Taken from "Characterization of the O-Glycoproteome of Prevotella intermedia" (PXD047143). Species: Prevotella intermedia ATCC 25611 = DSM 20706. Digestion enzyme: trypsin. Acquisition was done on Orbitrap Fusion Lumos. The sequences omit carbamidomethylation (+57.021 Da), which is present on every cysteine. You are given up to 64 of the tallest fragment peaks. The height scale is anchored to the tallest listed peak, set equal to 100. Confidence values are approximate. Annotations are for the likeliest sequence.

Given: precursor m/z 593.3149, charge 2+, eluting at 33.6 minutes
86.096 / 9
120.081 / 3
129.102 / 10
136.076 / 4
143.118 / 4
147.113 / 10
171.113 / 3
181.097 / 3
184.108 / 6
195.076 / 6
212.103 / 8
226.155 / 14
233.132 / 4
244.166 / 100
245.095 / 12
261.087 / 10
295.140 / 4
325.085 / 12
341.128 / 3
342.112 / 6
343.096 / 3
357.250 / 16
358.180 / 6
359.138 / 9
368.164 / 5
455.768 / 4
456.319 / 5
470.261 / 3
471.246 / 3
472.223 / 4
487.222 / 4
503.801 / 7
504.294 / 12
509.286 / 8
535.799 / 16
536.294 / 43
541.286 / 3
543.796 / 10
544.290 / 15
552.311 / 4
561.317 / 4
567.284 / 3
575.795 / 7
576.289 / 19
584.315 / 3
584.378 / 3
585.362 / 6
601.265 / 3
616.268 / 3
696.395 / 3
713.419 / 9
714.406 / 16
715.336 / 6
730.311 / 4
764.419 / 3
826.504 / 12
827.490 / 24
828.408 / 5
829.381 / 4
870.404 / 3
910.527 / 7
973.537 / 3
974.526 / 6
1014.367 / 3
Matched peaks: 86.096: imm L/I | 129.102: y1-H2O+ | 147.113: y1+ | 184.108: a2+ | 195.076: b2-NH3+ | 212.103: b2+ | 226.155: y2-H2O+ | 244.166: y2+ | 245.095: int PM[+15.9949] | 295.140: b3-CH4SO+ | 341.128: b3-H2O+ | 342.112: b3-NH3+ | 357.250: y3+ | 358.180: int PM[+15.9949]I | 359.138: b3+ | 456.319: y4+ | 471.246: int IEQ[+0.9840]V | 472.223: b4+ | 487.222: int PM[+15.9949]IE | 504.294: y9-CH4SO++ | 536.294: y9++ | 561.317: p-CH4SO++ | 584.315: p-H2O++ | 585.362: y5+ | 601.265: b5+ | 616.268: int PM[+15.9949]IEQ[+0.9840] | 696.395: y6-H2O+ | 714.406: y6+ | 715.336: int PM[+15.9949]IEQ[+0.9840]V | 730.311: b6+ | 827.490: y7+ | 829.381: b7+ | 910.527: y8-CH4SO+ | 974.526: y8+
Proposed peptides:
#1 NPM[+15.9949]IEQ[+0.9840]VLPK (99%)
Mods: oxidation on M3 and deamidation on Q6
Elemental formula: C52H88N12O17S
Monoisotopic mass: 1184.6111 Da
Precursor mass error: +3.5 ppm
Share of listed intensity explained: 66%